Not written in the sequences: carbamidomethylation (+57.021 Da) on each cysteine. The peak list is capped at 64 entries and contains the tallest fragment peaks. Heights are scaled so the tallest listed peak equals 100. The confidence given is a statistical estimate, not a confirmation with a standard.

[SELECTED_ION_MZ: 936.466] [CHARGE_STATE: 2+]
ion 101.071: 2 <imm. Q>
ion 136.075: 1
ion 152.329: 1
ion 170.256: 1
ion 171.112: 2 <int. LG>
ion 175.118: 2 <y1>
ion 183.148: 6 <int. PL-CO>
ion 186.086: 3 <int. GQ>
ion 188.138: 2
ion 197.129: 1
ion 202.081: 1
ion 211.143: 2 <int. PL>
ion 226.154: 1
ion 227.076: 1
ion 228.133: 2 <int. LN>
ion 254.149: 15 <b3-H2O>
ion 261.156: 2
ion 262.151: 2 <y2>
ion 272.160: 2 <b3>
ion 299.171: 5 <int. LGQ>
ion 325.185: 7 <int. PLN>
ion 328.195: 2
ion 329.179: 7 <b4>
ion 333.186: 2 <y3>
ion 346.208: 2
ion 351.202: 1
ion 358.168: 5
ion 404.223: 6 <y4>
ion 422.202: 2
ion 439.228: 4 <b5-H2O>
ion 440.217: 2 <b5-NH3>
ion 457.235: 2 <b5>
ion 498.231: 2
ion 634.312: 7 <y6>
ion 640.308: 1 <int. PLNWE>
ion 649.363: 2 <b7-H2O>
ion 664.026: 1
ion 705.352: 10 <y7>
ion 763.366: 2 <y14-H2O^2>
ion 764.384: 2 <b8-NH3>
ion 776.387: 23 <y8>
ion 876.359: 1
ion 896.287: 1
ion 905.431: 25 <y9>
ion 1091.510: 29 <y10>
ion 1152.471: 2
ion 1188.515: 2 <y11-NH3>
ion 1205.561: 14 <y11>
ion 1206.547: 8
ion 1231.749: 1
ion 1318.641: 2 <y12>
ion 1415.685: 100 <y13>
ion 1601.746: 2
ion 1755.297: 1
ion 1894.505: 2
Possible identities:
- GTLGQPLNWEAATEAASR | near certain
Mods: none; Calculated mass: 1870.9173 Da; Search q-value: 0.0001; Protein match: NAD-dependent protein deacetylase sirtuin-7 (SIRT7, Q9NRC8); Location: 243-260; Taxon: Homo sapiens; Precursor neutral mass: 1870.917 Da; Stretches of unproven order: G1-L3, T13-E14

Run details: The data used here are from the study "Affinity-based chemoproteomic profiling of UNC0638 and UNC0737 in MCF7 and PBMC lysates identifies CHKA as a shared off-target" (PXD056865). Sample species: Homo sapiens. Protein digestion was performed with trypsin. Acquisition instrument: Q Exactive. Multiply charged fragments may be listed at their singly charged m/z, since the data were charge-deconvoluted.